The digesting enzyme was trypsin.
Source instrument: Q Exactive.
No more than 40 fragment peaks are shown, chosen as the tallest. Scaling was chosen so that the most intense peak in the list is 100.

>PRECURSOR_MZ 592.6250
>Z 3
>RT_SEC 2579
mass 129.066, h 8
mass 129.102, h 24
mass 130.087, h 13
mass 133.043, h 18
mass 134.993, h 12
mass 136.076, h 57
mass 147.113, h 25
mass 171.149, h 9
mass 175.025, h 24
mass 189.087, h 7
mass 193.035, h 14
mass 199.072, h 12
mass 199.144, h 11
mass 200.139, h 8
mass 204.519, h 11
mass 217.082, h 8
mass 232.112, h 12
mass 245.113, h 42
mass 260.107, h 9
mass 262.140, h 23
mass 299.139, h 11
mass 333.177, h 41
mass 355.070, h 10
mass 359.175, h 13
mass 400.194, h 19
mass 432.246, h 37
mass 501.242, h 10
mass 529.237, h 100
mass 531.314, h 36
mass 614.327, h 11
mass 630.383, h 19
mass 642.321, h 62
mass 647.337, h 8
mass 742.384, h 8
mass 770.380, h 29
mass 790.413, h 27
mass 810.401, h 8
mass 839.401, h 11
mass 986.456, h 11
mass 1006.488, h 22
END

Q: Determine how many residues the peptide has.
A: Number of residues: 15.

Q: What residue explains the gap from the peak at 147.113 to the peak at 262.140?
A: The residue matching the gap of 115.027 is aspartate (D), residue mass 115.027.

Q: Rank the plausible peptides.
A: RNEELQSEC(cam)VVVADK
How sure: very strong, 99%

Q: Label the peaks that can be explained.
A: y1-H2O = 129.102, y1-NH3 = 130.087, C(cam) immonium = 133.043, y1 = 147.113, internal VV-CO = 171.149, internal SE-CO = 189.087, internal SE-H2O = 199.072, internal VV = 199.144, internal SE = 217.082, internal C(cam)V-CO = 232.112, y2-NH3 = 245.113, internal C(cam)V = 260.107, y2 = 262.140, y3 = 333.177, internal C(cam)VV = 359.175, b3 = 400.194, y4 = 432.246, a4 = 501.242, b4 = 529.237, y5 = 531.314, a5 = 614.327, y6 = 630.383, b5 = 642.321, a6 = 742.384, b6 = 770.380, y7 = 790.413, b7-H2O = 839.401, b8 = 986.456, y9 = 1006.488

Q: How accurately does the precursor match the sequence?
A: That is an error of +0.7 ppm, since the calculated m/z is 592.6246.

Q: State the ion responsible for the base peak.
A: m/z: 529.237 | Ion: b4 | Description: the first 4 residues (RNEE), charge 1+